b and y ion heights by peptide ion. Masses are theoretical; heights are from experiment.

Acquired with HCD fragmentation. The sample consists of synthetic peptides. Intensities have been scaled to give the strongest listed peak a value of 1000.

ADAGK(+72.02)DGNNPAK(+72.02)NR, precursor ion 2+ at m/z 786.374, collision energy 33
m/z 657.368 ab 1000 ann y5
m/z 1057.502 ab 902 ann y9
m/z 942.475 ab 632 ann y8
m/z 289.162 ab 303 ann y2
m/z 771.411 ab 303 ann y6
m/z 489.278 ab 213 ann y3
m/z 175.119 ab 179 ann y1
m/z 1314.640 ab 130 ann y11
m/z 885.454 ab 127 ann y7
m/z 187.071 ab 104 ann b2
m/z 1257.618 ab 103 ann y10
m/z 560.315 ab 91 ann y4
m/z 515.246 ab 76 ann b5
m/z 258.108 ab 70 ann b3
m/z 315.130 ab 50 ann b4
m/z 1385.677 ab 32 ann y12
m/z 915.380 ab 28 ann b9
m/z 801.337 ab 25 ann b8
m/z 657.823 ab 11 ann y11^2
m/z 629.313 ab 11 ann y10^2
m/z 401.172 ab 8 ann b8^2

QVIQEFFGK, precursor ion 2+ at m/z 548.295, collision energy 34
m/z 868.456 ab 1000 ann y7
m/z 204.134 ab 668 ann y2
m/z 351.203 ab 522 ann y3
m/z 627.314 ab 464 ann y5
m/z 755.372 ab 463 ann y6
m/z 498.271 ab 452 ann y4
m/z 147.113 ab 272 ann y1
m/z 228.134 ab 259 ann b2
m/z 434.732 ab 217 ann y7^2
m/z 341.218 ab 101 ann b3
m/z 967.525 ab 64 ann y8
m/z 745.388 ab 45 ann b6
m/z 949.478 ab 37 ann b8

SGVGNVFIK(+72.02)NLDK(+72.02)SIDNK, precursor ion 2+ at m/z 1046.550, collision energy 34
m/z 1318.685 ab 1000 ann y10
m/z 1578.837 ab 717 ann y12
m/z 1118.569 ab 549 ann y9
m/z 576.299 ab 548 ann y5
m/z 1431.769 ab 497 ann y11
m/z 891.442 ab 433 ann y7
m/z 261.156 ab 416 ann y2
m/z 776.415 ab 380 ann y6
m/z 376.183 ab 377 ann y3
m/z 514.262 ab 292 ann b6
m/z 244.129 ab 289 ann b3
m/z 147.113 ab 286 ann y1
m/z 1004.526 ab 224 ann y8
m/z 415.194 ab 195 ann b5
m/z 489.267 ab 188 ann y4
m/z 661.330 ab 170 ann b7
m/z 774.414 ab 98 ann b8
m/z 301.151 ab 96 ann b4

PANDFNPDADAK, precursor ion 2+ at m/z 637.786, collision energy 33
m/z 616.294 ab 1000 ann y6
m/z 169.097 ab 485 ann b2
m/z 1106.475 ab 485 ann y10
m/z 218.150 ab 427 ann y2
m/z 1177.512 ab 385 ann y11
m/z 877.405 ab 334 ann y8
m/z 398.167 ab 327 ann b4
m/z 730.337 ab 316 ann y7
m/z 404.214 ab 295 ann y4
m/z 283.140 ab 262 ann b3
m/z 992.432 ab 212 ann y9
m/z 147.113 ab 199 ann y1
m/z 659.278 ab 155 ann b6
m/z 333.177 ab 129 ann y3
m/z 545.235 ab 109 ann b5
m/z 1057.422 ab 73 ann b10
m/z 519.241 ab 62 ann y5
m/z 871.358 ab 43 ann b8

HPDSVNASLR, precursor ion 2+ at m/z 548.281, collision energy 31
m/z 175.119 ab 1000 ann y1
m/z 958.495 ab 952 ann y9
m/z 235.119 ab 611 ann b2
m/z 861.442 ab 375 ann y8
m/z 479.751 ab 280 ann y9^2
m/z 746.416 ab 273 ann y7
m/z 375.235 ab 226 ann y3
m/z 560.315 ab 192 ann y5
m/z 288.203 ab 95 ann y2
m/z 659.383 ab 92 ann y6
m/z 446.272 ab 73 ann y4
m/z 921.442 ab 36 ann b9
m/z 350.146 ab 34 ann b3
m/z 437.178 ab 31 ann b4

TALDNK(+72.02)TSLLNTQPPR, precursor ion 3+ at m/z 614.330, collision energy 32
m/z 369.224 ab 1000 ann y3
m/z 173.092 ab 798 ann b2
m/z 712.374 ab 708 ann y6
m/z 175.119 ab 512 ann y1
m/z 272.172 ab 482 ann y2
m/z 598.331 ab 474 ann y5
m/z 515.246 ab 438 ann b5
m/z 715.362 ab 347 ann b6
m/z 825.458 ab 315 ann y7
m/z 497.283 ab 245 ann y4
m/z 1025.574 ab 190 ann y9
m/z 452.225 ab 134 ann b8^2
m/z 358.185 ab 115 ann b6^2
m/z 513.291 ab 114 ann y9^2
m/z 401.203 ab 109 ann b4
m/z 286.176 ab 90 ann b3
m/z 1016.526 ab 81 ann b9
m/z 816.410 ab 64 ann b7
m/z 903.442 ab 61 ann b8
m/z 565.309 ab 47 ann b10^2
m/z 356.690 ab 42 ann y6^2
m/z 938.542 ab 35 ann y8
m/z 1126.621 ab 30 ann y10
m/z 408.709 ab 26 ann b7^2
m/z 720.894 ab 14 ann y12^2
m/z 1129.610 ab 7 ann b10

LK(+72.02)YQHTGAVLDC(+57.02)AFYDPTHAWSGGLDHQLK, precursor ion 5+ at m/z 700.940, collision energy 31
m/z 773.892 ab 1000 ann y14^2
m/z 535.785 ab 753 ann b9^2
m/z 912.937 ab 638 ann y16^2
m/z 986.471 ab 625 ann y17^2
m/z 649.841 ab 535 ann b11^2
m/z 486.251 ab 510 ann b8^2
m/z 831.405 ab 487 ann y15^2
m/z 314.207 ab 455 ann b2
m/z 1070.563 ab 421 ann b9
m/z 525.314 ab 362 ann y4
m/z 971.495 ab 316 ann b8
m/z 674.841 ab 283 ann y12^2
m/z 1140.580 ab 262 ann y10
m/z 592.327 ab 241 ann b10^2
m/z 954.500 ab 211 ann y9
m/z 1211.617 ab 189 ann y11
m/z 1021.990 ab 187 ann y18^2
m/z 516.264 ab 160 ann y14^3
m/z 640.341 ab 150 ann y5
m/z 867.468 ab 149 ann y8
m/z 477.271 ab 126 ann b3
m/z 147.113 ab 121 ann y1
m/z 742.388 ab 101 ann b5
m/z 260.197 ab 92 ann y2
m/z 388.255 ab 91 ann y3
m/z 477.754 ab 89 ann y9^2
m/z 725.365 ab 88 ann y13^2
m/z 1298.674 ab 87 ann b11
m/z 608.960 ab 85 ann y16^3
m/z 450.732 ab 83 ann b7^2
m/z 605.329 ab 82 ann b4
m/z 422.222 ab 78 ann b6^2
m/z 843.436 ab 77 ann b6
m/z 554.606 ab 74 ann y15^3
m/z 1348.676 ab 73 ann y12
m/z 395.221 ab 72 ann b10^3
m/z 606.312 ab 67 ann y11^2
m/z 434.238 ab 56 ann y8^2
m/z 1183.647 ab 51 ann b10
m/z 450.230 ab 50 ann y12^3
m/z 810.447 ab 46 ann y7
m/z 371.698 ab 45 ann b5^2
m/z 657.983 ab 43 ann y17^3
m/z 900.457 ab 41 ann b7
m/z 570.793 ab 37 ann y10^2
m/z 263.161 ab 34 ann y4^2
m/z 405.727 ab 31 ann y7^2
m/z 1546.776 ab 30 ann y14
m/z 483.913 ab 29 ann y13^3
m/z 753.425 ab 23 ann y6
m/z 681.662 ab 23 ann y18^3
m/z 377.216 ab 21 ann y6^2
m/z 920.440 ab 16 ann b15^2
m/z 433.563 ab 14 ann b11^3
m/z 320.674 ab 14 ann y5^2
m/z 954.450 ab 10 ann b25^3
m/z 1038.479 ab 10 ann b27^3
m/z 1449.723 ab 10 ann y13
m/z 1346.118 ab 6 ann b23^2
m/z 977.954 ab 5 ann b16^2
m/z 1661.803 ab 2 ann y15
m/z 1181.052 ab 1 ann b20^2
m/z 1380.148 ab 1 ann y25^2

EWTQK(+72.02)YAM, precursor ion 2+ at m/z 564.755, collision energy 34
m/z 150.058 ab 1000 ann y1
m/z 221.095 ab 396 ann y2
m/z 745.352 ab 185 ann b5
m/z 316.129 ab 87 ann b2
m/z 417.177 ab 54 ann b3
m/z 545.235 ab 38 ann b4
m/z 373.179 ab 33 ann b5^2
m/z 908.415 ab 31 ann b6
m/z 384.159 ab 20 ann y3